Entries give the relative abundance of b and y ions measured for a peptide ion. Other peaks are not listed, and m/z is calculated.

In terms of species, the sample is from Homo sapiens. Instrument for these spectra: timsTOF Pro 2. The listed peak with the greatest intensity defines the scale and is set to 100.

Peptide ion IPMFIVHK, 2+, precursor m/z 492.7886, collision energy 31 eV
211.144 = 15 b2; 284.172 = 52 y2; 342.185 = 13 b3; 383.240 = 30 y3; 489.253 = 34 b4; 496.324 = 5 y4; 602.337 = 15 b5; 643.393 = 100 y5; 774.433 = 96 y6; 871.486 = 92 y7

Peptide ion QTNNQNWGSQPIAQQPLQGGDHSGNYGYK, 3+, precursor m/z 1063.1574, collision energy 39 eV
530.261 = 32 y4; 586.258 = 75 b5; 644.304 = 54 y5; 700.301 = 41 b6; 746.844 = 100 y14++; 874.903 = 48 y16++; 886.380 = 44 b7; 910.422 = 45 y17++; 1015.490 = 67 y19++; 1030.434 = 32 b9
1079.519 = 58 y20++; 1123.035 = 58 y21++; 1151.546 = 77 y22++; 1154.486 = 35 y11; 1244.586 = 73 y23++; 1365.636 = 49 y25++; 1422.658 = 30 y26++; 1492.682 = 35 y14; 1567.725 = 57 b14

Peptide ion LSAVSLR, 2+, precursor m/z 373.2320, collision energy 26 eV
288.203 = 43 y2; 371.229 = 26 b4; 375.235 = 24 y3; 458.261 = 42 b5; 474.303 = 43 y4; 545.341 = 20 y5; 632.373 = 100 y6

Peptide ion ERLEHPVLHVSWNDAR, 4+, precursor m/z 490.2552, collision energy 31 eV
246.156 = 15 y2; 333.172 = 19 b5++; 361.183 = 29 y3; 381.698 = 19 b6++; 431.233 = 54 b7++; 475.226 = 73 y4; 487.775 = 34 b8++; 492.736 = 16 y8++; 528.278 = 41 b4; 549.278 = 22 y9++
556.304 = 25 b9++; 598.812 = 33 y10++; 605.838 = 22 b10++; 647.339 = 12 y11++; 649.354 = 21 b11++; 661.305 = 91 y5; 665.337 = 90 b5; 748.337 = 100 y6; 799.415 = 20 b13++; 847.406 = 45 y7
861.458 = 18 b7; 974.542 = 34 b8; 984.465 = 9 y8; 1097.549 = 10 y9

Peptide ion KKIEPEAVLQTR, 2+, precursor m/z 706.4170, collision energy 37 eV
499.324 = 90 b4; 616.378 = 80 y5; 796.456 = 11 b7; 913.510 = 63 y8; 1008.609 = 67 b9; 1042.553 = 100 y9; 1155.637 = 51 y10

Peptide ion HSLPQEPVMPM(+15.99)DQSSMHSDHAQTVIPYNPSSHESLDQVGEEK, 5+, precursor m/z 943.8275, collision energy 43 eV
276.155 = 100 y2; 338.182 = 55 b3; 462.219 = 81 y4; 563.294 = 79 b5; 679.315 = 49 y12++; 689.346 = 36 y6; 692.336 = 36 b6; 804.373 = 40 y7; 828.379 = 61 y15++; 888.457 = 54 b8
958.437 = 18 y17++; 1004.490 = 54 y9; 1014.979 = 74 y18++; 1019.498 = 37 b9; 1400.628 = 38 b25++; 1587.708 = 36 b28++; 1679.750 = 7 b30++

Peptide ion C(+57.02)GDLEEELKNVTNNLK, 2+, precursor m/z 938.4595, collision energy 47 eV
333.086 = 79 b3; 446.170 = 65 b4; 488.283 = 43 y4; 575.213 = 65 b5; 589.330 = 52 y5; 688.399 = 62 y6; 704.256 = 100 b6; 802.442 = 57 y7; 833.298 = 53 b7; 930.537 = 76 y8
946.382 = 77 b8; 1043.621 = 62 y9; 1074.477 = 40 b9; 1172.663 = 56 y10; 1188.520 = 55 b10; 1287.589 = 44 b11; 1301.706 = 50 y11; 1388.636 = 15 b12; 1430.749 = 50 y12

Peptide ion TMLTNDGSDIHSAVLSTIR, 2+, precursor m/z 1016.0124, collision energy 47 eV
561.270 = 62 b5; 589.367 = 98 y5; 820.351 = 22 b8; 1096.647 = 84 y10; 1185.521 = 27 b11; 1470.755 = 100 y14; 1584.798 = 90 y15

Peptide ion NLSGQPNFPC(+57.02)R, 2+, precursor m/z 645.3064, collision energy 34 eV
228.134 = 22 b2; 315.166 = 19 b3; 335.150 = 16 y2; 372.188 = 20 b4; 432.202 = 12 y3; 500.246 = 30 b5; 579.271 = 30 y4; 693.314 = 15 y5; 790.366 = 100 y6; 858.410 = 28 b8
918.425 = 39 y7; 975.447 = 26 y8; 1062.479 = 47 y9

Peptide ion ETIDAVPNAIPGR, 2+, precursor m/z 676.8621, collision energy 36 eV
329.193 = 18 y3; 442.277 = 9 y4; 459.209 = 15 b4; 513.314 = 9 y5; 530.246 = 13 b5; 627.357 = 5 y6; 629.314 = 12 b6; 724.410 = 100 y7; 726.367 = 1 b7; 823.478 = 12 y8
894.516 = 11 y9; 911.447 = 4 b9; 1009.543 = 20 y10; 1024.531 = 8 b10; 1122.627 = 16 y11

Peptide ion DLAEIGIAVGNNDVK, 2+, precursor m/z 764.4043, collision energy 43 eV
229.118 = 46 b2; 300.155 = 96 b3; 429.198 = 72 b4; 542.282 = 44 b5; 589.294 = 33 y5; 599.304 = 53 b6; 646.315 = 100 y6; 712.388 = 28 b7; 745.384 = 28 y7; 783.425 = 34 b8
816.421 = 57 y8; 929.505 = 71 y9; 986.527 = 52 y10; 1099.611 = 33 y11; 1228.653 = 44 y12